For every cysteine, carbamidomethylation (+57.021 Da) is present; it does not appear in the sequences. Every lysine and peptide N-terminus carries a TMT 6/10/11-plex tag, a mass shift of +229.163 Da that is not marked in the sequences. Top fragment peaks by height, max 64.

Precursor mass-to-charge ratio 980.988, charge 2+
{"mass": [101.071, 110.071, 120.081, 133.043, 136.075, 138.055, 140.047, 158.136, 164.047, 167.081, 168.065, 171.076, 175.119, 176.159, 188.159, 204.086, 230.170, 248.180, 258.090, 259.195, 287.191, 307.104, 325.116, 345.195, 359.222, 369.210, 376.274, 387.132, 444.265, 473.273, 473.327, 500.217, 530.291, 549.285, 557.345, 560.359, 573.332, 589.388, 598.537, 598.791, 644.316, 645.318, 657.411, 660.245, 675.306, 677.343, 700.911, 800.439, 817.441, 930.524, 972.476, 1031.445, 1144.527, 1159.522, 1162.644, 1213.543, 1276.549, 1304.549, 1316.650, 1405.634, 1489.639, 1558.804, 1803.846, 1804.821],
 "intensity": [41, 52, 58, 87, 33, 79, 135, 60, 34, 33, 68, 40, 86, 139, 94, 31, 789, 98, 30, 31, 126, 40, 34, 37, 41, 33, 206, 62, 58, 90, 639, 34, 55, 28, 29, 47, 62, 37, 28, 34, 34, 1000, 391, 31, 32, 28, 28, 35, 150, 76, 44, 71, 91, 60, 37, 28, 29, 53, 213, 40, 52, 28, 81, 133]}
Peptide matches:
#1 GWGDPCELCPSPK, 99%
Modified residues: only the fixed ones; Elemental formula: C80[13C]8H135N19[15N]2O25S2; Calculated mass: 1959.9588 Da; Intensity explained: 66%; Backbone bonds with an ion: 10 of 12; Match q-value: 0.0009; Species: Nematostella vectensis; Neutral mass: 1959.961 Da; Stretches of unproven order: P5-E7
Identified fragments:
133.043,Imm-C(cam)
230.170,tag ion
258.090,internal PC
259.195,a(1)
287.191,b(1)
376.274,y(1)
387.132,internal PCE
473.273,b(2)
473.327,y(2)
500.217,internal PCEL
530.291,b(3)
560.359,y(3)
645.318,b(4)
657.411,y(4)
660.245,internal PCELC
817.441,y(5)
930.524,y(6)
972.476,p-NH3 2+
1031.445,b(7)
1144.527,b(8)
1304.549,b(9)
1316.650,y(9)

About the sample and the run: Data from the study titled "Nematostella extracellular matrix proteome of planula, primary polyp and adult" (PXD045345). Sample source (organism): Nematostella vectensis. Conditions of this sample: material: decellularized mesoglea (extracellular matrix). Digest: trypsin. What were the spectra measured on? Q Exactive.